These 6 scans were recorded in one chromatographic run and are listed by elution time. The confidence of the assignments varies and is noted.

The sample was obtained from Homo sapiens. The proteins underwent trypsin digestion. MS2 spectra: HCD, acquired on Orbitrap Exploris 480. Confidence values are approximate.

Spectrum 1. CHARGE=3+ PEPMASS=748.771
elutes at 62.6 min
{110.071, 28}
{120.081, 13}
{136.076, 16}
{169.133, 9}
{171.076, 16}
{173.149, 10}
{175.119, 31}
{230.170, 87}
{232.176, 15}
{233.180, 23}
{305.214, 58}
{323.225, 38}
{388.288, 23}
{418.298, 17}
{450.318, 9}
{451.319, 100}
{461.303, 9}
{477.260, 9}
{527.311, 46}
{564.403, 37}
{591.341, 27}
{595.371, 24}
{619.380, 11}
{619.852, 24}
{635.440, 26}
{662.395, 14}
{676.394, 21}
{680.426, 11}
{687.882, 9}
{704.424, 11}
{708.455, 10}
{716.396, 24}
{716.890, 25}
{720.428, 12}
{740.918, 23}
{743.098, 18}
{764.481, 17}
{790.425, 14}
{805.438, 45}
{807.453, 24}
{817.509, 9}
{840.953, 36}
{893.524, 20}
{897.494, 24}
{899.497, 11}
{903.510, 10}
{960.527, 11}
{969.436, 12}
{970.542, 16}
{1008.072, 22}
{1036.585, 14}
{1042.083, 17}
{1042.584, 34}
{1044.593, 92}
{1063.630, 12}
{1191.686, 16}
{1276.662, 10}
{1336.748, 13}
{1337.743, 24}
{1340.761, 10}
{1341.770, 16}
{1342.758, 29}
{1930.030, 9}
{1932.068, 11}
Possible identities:
  (tmtpro)-NSK(tmtpro)N(deam)QGIEEALK(tmtpro), probability 0.80
  (tmtpro)-N(deam)SK(tmtpro)NQGIEEALK(tmtpro), probability 0.20
Positional isomers that this scan does not fully resolve.
Organism: Homo sapiens
Peak labels, taking the likeliest candidate: 305.214 is cleaved tag | 451.319 is y1 | 527.311 is b4++ | 564.403 is y2 | 591.341 is b5++ | 619.852 is b6++ | 635.440 is y3 | 676.394 is b7++ | 740.918 is b8++ | 743.098 is p-NH3+++ | 764.481 is y4 | 805.438 is b9++ | 840.953 is b10++ | 893.524 is y5 | 897.494 is b11++ | 1036.585 is b4-NH3 | 1063.630 is y7 | 1191.686 is y8

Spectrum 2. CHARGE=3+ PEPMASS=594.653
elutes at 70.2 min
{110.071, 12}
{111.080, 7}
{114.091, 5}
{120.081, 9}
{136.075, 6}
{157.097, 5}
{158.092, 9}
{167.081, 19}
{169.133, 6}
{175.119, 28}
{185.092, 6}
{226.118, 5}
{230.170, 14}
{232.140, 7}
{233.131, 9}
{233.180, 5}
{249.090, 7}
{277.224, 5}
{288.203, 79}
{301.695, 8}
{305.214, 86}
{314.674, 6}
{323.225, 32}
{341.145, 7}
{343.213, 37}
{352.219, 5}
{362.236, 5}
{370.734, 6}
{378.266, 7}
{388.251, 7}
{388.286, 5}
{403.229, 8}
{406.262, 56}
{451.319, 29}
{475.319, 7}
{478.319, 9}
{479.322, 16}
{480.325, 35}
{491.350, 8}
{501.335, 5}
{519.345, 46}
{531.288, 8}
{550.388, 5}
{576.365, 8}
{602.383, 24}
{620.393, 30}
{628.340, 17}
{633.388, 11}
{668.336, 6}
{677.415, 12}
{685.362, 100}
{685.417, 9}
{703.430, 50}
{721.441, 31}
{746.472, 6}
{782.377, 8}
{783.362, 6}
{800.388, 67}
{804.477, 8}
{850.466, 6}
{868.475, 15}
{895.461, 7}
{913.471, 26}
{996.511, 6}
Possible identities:
  (tmtpro)-TITTM(ox)IDGPQDLR isolated at M+1, probability 0.99
Molecular formula: C69[13C]7H130N18[15N]2O26S
Calculated mass: 1779.9361 Da
Organism: Homo sapiens
Residues whose order the peaks leave open: none
Peak labels: 158.092 is y1-NH3 | 175.119 is y1 | 226.118 is int(PQ) | 249.090 is int(TM(ox)) | 288.203 is y2 | 305.214 is cleaved tag | 314.674 is y5++ | 341.145 is int(PQD) | 378.266 is a1 | 403.229 is y3 | 406.262 is b1 | 491.350 is a2 | 501.335 is b2-H2O | 519.345 is b2 | 531.288 is y4 | 602.383 is b3-H2O | 620.393 is b3 | 628.340 is y5 | 668.336 is y6-NH3 | 685.362 is y6 | 703.430 is b4-H2O | 721.441 is b4 | 782.377 is y7-H2O | 783.362 is y7-NH3 | 800.388 is y7 | 804.477 is b5-CH4SO | 850.466 is b5-H2O | 868.475 is b5 | 895.461 is y8-H2O | 913.471 is y8 | 996.511 is y9-CH4SO

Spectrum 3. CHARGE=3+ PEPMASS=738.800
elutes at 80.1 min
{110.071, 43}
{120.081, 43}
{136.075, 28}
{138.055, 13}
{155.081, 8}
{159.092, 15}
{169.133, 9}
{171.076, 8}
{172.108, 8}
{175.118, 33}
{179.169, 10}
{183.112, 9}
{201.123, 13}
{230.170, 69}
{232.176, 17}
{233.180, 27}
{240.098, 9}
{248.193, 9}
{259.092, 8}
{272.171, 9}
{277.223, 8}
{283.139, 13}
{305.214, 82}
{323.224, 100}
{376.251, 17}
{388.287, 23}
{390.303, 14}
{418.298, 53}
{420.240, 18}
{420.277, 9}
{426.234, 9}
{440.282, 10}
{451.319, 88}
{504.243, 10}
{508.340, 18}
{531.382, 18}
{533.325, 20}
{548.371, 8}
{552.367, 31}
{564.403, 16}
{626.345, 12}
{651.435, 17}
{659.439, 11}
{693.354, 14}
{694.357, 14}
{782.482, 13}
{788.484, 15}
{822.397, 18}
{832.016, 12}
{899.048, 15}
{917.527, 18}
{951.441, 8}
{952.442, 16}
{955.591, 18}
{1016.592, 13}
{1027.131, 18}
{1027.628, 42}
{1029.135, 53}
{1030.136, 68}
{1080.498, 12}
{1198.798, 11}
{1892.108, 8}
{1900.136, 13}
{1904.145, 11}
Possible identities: no reliable match

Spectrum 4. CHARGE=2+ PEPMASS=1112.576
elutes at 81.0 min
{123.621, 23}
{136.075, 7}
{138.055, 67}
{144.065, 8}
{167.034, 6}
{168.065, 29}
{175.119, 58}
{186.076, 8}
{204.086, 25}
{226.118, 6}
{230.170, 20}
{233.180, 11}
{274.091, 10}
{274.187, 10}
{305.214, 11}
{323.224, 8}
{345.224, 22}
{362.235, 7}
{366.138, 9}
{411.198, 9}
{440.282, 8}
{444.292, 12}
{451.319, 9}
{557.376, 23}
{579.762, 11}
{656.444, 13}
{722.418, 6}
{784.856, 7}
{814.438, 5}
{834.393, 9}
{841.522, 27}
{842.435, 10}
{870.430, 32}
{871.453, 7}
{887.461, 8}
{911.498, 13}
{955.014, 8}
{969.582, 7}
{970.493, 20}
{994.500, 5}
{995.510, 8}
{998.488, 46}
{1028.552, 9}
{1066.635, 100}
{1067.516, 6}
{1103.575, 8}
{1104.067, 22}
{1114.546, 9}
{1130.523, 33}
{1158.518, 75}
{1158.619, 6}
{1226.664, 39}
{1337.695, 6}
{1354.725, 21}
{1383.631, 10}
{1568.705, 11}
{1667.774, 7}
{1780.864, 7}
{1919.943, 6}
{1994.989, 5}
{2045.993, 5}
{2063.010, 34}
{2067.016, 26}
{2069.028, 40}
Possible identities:
  (tmtpro)-Q(-nh3)GFSYQC(cam)PQGQVIVAVR, probability 0.60
  (tmtpro)-QGFSYQ(-nh3)C(cam)PQGQVIVAVR, probability 0.05
Positional isomers that this scan does not fully resolve.
Peak labels, taking the likeliest candidate: 136.075 is immonium Y | 175.119 is y1 | 226.118 is int(PQ) | 274.187 is y2 | 305.214 is cleaved tag | 345.224 is y3 | 411.198 is int(PQGQ) | 444.292 is y4 | 557.376 is y5 | 656.444 is y6 | 841.522 is y8 | 842.435 is a5 | 870.430 is b5 | 969.582 is y9 | 970.493 is a6 | 998.488 is b6 | 1066.635 is y10 | 1103.575 is p-H2O++ | 1104.067 is p-NH3++ | 1130.523 is a7 | 1158.518 is b7 | 1226.664 is y11 | 1337.695 is y12-NH3 | 1354.725 is y12 | 1383.631 is b9 | 1568.705 is b11 | 1667.774 is b12 | 1780.864 is b13

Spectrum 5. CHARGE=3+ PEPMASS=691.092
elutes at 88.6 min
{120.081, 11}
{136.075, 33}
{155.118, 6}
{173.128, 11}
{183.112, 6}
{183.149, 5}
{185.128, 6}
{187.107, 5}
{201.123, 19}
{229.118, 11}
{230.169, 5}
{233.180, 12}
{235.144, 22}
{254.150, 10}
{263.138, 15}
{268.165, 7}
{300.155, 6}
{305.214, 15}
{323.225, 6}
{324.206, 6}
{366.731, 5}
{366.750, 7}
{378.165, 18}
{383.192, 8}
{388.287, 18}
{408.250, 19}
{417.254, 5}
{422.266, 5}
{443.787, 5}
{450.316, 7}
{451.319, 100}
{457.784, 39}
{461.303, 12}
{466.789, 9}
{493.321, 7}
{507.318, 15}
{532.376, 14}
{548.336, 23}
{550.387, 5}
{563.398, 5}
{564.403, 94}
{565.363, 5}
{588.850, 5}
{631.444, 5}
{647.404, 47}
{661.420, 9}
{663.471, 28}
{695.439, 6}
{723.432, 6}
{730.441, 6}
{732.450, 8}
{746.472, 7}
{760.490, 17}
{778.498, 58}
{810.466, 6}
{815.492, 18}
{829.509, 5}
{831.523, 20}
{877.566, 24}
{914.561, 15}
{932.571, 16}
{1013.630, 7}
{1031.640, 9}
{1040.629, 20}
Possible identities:
  VK(tmtpro)DLATVYVDVLK(tmtpro), probability 0.99
Molecular formula: C84[13C]14H165N17[15N]4O26
Calculated mass: 2070.2586 Da
Organism: Homo sapiens
Residues whose order the peaks leave open: V1-K2
Peak labels: 136.075 is immonium Y | 173.128 is int(TV-CO) | 183.112 is int(TV-H2O) | 185.128 is int(LA) | 201.123 is int(TV) | 229.118 is int(DL) | 235.144 is int(VY-CO) | 263.138 is int(VY) | 300.155 is int(DLA) | 305.214 is cleaved tag | 324.206 is b3++ | 378.165 is int(YVD) | 451.319 is y1 | 457.784 is b6-H2O++ | 466.789 is b6++ | 507.318 is b7-H2O++ | 532.376 is b2 | 548.336 is int(K(tmtpro)D) | 564.403 is y2 | 588.850 is b8-H2O++ | 647.404 is b3 | 661.420 is int(K(tmtpro)DL) | 663.471 is y3 | 760.490 is b4 | 778.498 is y4 | 831.523 is b5 | 877.566 is y5 | 914.561 is b6-H2O | 932.571 is b6 | 1013.630 is b7-H2O | 1031.640 is b7 | 1040.629 is y6

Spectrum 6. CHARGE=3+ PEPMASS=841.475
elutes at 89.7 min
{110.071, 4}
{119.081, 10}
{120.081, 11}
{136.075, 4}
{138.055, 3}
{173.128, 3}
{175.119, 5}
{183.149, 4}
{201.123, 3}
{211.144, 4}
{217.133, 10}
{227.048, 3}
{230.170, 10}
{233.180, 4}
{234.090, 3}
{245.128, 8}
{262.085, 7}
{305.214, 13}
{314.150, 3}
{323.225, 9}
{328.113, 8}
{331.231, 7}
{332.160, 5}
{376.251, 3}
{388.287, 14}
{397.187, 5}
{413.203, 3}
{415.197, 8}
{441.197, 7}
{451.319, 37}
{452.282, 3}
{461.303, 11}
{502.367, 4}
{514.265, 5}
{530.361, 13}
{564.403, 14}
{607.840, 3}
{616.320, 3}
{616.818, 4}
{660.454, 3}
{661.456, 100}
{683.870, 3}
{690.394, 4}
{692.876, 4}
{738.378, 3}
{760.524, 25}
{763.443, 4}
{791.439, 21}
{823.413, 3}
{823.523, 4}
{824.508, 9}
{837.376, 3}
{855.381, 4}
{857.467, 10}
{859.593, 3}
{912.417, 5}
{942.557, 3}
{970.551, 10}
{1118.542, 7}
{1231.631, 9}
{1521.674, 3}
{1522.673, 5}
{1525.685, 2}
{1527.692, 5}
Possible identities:
  TC(cam)PK(tmtpro)PDDLPFSTVVPLK(tmtpro), probability 0.99
Molecular formula: C103[13C]14H190N22[15N]4O32S
Calculated mass: 2521.4111 Da
Organism: Homo sapiens
Residues whose order the peaks leave open: T1-C2, P3-K4, P5-D7, P9-F10, S11-T12
Peak labels: 120.081 is immonium F | 173.128 is int(TV-CO) | 183.149 is int(LP-CO) | 201.123 is int(TV) | 211.144 is int(LP) | 217.133 is int(PF-CO) | 234.090 is a2 | 245.128 is int(PF) | 262.085 is b2 | 305.214 is cleaved tag | 314.150 is int(PFS-H2O) | 328.113 is int(PDD) | 331.231 is y3++ | 332.160 is int(PFS) | 441.197 is int(PDDL) | 451.319 is y1 | 502.367 is int(PK(tmtpro)-CO) | 530.361 is int(PK(tmtpro)) | 564.403 is y2 | 616.320 is b8++ | 616.818 is b8++ M+1 | 661.456 is y3 | 690.394 is int(C(cam)PK(tmtpro)) | 738.378 is b10++ | 760.524 is y4 | 763.443 is a4 | 791.439 is b4 | 823.413 is b12-H2O++ | 857.467 is int(PK(tmtpro)PDD) | 859.593 is y5 | 970.551 is int(PK(tmtpro)PDDL) | 1118.542 is b7 | 1231.631 is b8